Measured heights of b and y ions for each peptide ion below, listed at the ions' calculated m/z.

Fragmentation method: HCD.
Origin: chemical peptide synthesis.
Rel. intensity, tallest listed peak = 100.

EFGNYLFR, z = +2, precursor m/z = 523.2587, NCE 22
	322.187 -> I=100 (y2+)
	435.271 -> I=72 (y3+)
	598.335 -> I=49 (y4+)
	769.399 -> I=48 (y6+)
	175.119 -> I=27 (y1+)
	277.118 -> I=12 (b2+)
	458.737 -> I=8 (y7++)
	712.378 -> I=8 (y5+)
	385.203 -> I=5 (y6++)
	356.692 -> I=3 (y5++)
	916.468 -> I=2 (y7+)
	611.246 -> I=1 (b5+)
	448.183 -> I=1 (b4+)
	299.671 -> I=1 (y4++)
	334.140 -> I=1 (b3+)
	724.330 -> I=1 (b6+)
	871.398 -> I=1 (b7+)

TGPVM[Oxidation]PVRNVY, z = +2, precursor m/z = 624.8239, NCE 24
	545.789 -> I=100 (y9++)
	747.415 -> I=68 (y6+)
	534.287 -> I=62 (b10++)
	894.450 -> I=28 (y7+)
	502.233 -> I=20 (b5+)
	484.753 -> I=16 (b9++)
	574.300 -> I=16 (y10++)
	551.294 -> I=13 (y4+)
	355.198 -> I=11 (b4+)
	256.129 -> I=7 (b3+)
	698.354 -> I=5 (b7+)
	182.081 -> I=5 (y1+)
	993.519 -> I=4 (y8+)
	968.498 -> I=3 (b9+)
	447.729 -> I=3 (y7++)
	159.076 -> I=3 (b2+)
	854.455 -> I=3 (b8+)
	1090.571 -> I=3 (y9+)
	281.150 -> I=2 (y2+)
	1067.567 -> I=2 (b10+)
	650.362 -> I=1 (y5+)
	427.731 -> I=1 (b8++)
	395.193 -> I=1 (y3+)
	497.263 -> I=1 (y8++)
	599.286 -> I=1 (b6+)
	1147.593 -> I=1 (y10+)

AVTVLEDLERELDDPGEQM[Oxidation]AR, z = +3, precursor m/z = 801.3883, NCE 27
	804.367 -> I=100 (y7+)
	1016.468 -> I=84 (y17++)
	402.687 -> I=83 (y7++)
	959.926 -> I=70 (y16++)
	1116.526 -> I=57 (y19++)
	171.113 -> I=56 (b2+)
	272.160 -> I=47 (b3+)
	371.229 -> I=30 (b4+)
	895.405 -> I=28 (y15++)
	1066.002 -> I=23 (y18++)
	1034.421 -> I=22 (y9+)
	837.891 -> I=20 (y14++)
	1255.653 -> I=17 (b11+)
	628.330 -> I=16 (b11++)
	919.394 -> I=16 (y8+)
	175.119 -> I=16 (y1+)
	707.314 -> I=15 (y6+)
	460.201 -> I=14 (y8++)
	484.313 -> I=14 (b5+)
	521.250 -> I=13 (y4+)
	1598.791 -> I=12 (b14+)
	781.349 -> I=9 (y13++)
	716.828 -> I=9 (y12++)
	613.356 -> I=8 (b6+)
	970.509 -> I=8 (b9+)
	563.809 -> I=8 (b10++)
	246.156 -> I=5 (y2+)

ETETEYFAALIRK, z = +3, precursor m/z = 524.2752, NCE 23
	606.343 -> I=100 (y10++)
	555.819 -> I=52 (y9++)
	670.864 -> I=50 (y11++)
	491.298 -> I=33 (y8++)
	409.766 -> I=8 (y7++)
	231.098 -> I=5 (b2+)
	721.388 -> I=4 (y12++)
	336.232 -> I=4 (y6++)
	600.419 -> I=3 (y5+)
	416.298 -> I=3 (y3+)
	529.382 -> I=3 (y4+)
	300.713 -> I=2 (y5++)
	818.525 -> I=1 (y7+)
	981.588 -> I=1 (y8+)

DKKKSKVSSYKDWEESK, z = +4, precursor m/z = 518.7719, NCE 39
	147.113 -> I=100 (y1+)
	234.145 -> I=92 (y2+)
	793.336 -> I=51 (y6+)
	678.309 -> I=44 (y5+)
	629.783 -> I=34 (y10++)
	492.230 -> I=34 (y4+)
	244.129 -> I=32 (b2+)
	921.431 -> I=23 (y7+)
	363.187 -> I=22 (y3+)
	679.317 -> I=21 (y11++)
	610.320 -> I=20 (y15+++)
	461.219 -> I=17 (y7++)
	407.761 -> I=17 (b7++)
	697.886 -> I=15 (b12++)
	358.227 -> I=12 (b6++)
	372.224 -> I=9 (b3+)
	586.267 -> I=9 (y9++)
	576.325 -> I=8 (b10++)
	427.250 -> I=7 (b11+++)
	1084.495 -> I=7 (y8+)
	567.621 -> I=6 (y14+++)

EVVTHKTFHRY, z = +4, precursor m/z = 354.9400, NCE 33
	723.357 -> I=100 (y5+)
	851.452 -> I=83 (y6+)
	494.759 -> I=57 (y7++)
	330.175 -> I=46 (y7+++)
	475.241 -> I=42 (y3+)
	622.310 -> I=37 (y4+)
	363.858 -> I=30 (y8+++)
	426.230 -> I=28 (y6++)
	545.283 -> I=27 (y8++)
	338.182 -> I=24 (y2+)
	238.124 -> I=14 (y3++)
	182.081 -> I=4 (y1+)
	311.658 -> I=4 (y4++)
	396.881 -> I=4 (y9+++)
	594.817 -> I=3 (y9++)
	362.182 -> I=2 (y5++)

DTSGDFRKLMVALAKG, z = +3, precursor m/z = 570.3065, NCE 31
	746.919 -> I=100 (y14++)
	217.082 -> I=33 (b2+)
	703.403 -> I=32 (y13++)
	204.134 -> I=23 (y2+)
	617.379 -> I=19 (y11++)
	459.293 -> I=12 (y5+)
	275.171 -> I=10 (y3+)
	689.401 -> I=8 (y7+)
	558.361 -> I=7 (y6+)
	510.759 -> I=6 (b9++)
	388.255 -> I=6 (y4+)
	753.393 -> I=5 (b14++)
	907.427 -> I=5 (b8+)
	674.892 -> I=5 (y12++)
	717.874 -> I=4 (b13++)
	797.443 -> I=3 (y15++)
	661.332 -> I=3 (b12++)
	576.279 -> I=3 (b10++)

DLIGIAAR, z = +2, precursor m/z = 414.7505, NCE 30
	487.299 -> I=100 (y5+)
	600.383 -> I=49 (y6+)
	229.118 -> I=37 (b2+)
	317.193 -> I=12 (y3+)
	430.277 -> I=9 (y4+)
	175.119 -> I=6 (y1+)
	300.695 -> I=6 (y6++)
	399.224 -> I=4 (b4+)
	342.202 -> I=3 (b3+)
	246.156 -> I=2 (y2+)
	215.642 -> I=1 (y4++)

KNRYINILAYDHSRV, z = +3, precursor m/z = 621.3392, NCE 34
	847.406 -> I=100 (y7+)
	498.278 -> I=67 (y4+)
	451.764 -> I=58 (b7++)
	776.369 -> I=55 (y6+)
	613.305 -> I=47 (y5+)
	789.437 -> I=45 (b6+)
	118.086 -> I=36 (y1+)
	395.222 -> I=36 (b6++)
	960.490 -> I=34 (y8+)
	902.521 -> I=22 (b7+)
	388.688 -> I=16 (y6++)
	361.219 -> I=13 (y3+)
	249.643 -> I=12 (y4++)
	424.206 -> I=9 (y7++)
	508.306 -> I=9 (b8++)
	675.394 -> I=9 (b5+)
	274.187 -> I=8 (y2+)
	867.458 -> I=7 (y14++)
	480.749 -> I=7 (y8++)
	1086.642 -> I=6 (b9+)
	307.156 -> I=6 (y5++)
	543.825 -> I=6 (b9++)